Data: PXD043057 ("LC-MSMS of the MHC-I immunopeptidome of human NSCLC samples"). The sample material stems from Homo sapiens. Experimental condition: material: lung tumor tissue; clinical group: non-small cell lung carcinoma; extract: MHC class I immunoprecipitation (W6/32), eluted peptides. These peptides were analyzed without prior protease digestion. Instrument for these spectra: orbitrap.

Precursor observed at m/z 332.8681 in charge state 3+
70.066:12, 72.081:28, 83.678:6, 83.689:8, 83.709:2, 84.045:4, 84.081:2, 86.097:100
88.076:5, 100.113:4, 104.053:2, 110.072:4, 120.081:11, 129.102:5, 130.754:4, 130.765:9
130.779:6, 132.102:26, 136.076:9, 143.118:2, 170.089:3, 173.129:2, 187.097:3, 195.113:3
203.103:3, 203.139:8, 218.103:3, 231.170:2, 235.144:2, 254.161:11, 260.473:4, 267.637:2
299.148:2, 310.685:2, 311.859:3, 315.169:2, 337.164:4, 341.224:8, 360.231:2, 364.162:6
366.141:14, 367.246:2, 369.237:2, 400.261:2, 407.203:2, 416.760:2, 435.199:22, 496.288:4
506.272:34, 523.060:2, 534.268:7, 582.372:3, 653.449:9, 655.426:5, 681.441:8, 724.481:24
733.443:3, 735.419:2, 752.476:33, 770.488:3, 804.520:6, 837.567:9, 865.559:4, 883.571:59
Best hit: MLAVLHTVL, 99%
Formula: C46H81N11O11S
Bonds covered: 7 of 8
Protein match: Autophagy-related protein 101 (ATG101, Q9BSB4)
Residues: 21-29
Protein's organism: Homo sapiens
Interpreted peaks: 72.081 = Imm-V | 86.097 = Imm-L/I | 104.053 = Imm-M | 110.072 = Imm-H | 132.102 = y_1 | 231.170 = y_2 | 235.144 = y_4 2+ | 341.224 = y_6 2+ | 582.372 = y_5 | 681.441 = y_6 | 752.476 = y_7 | 865.559 = y_8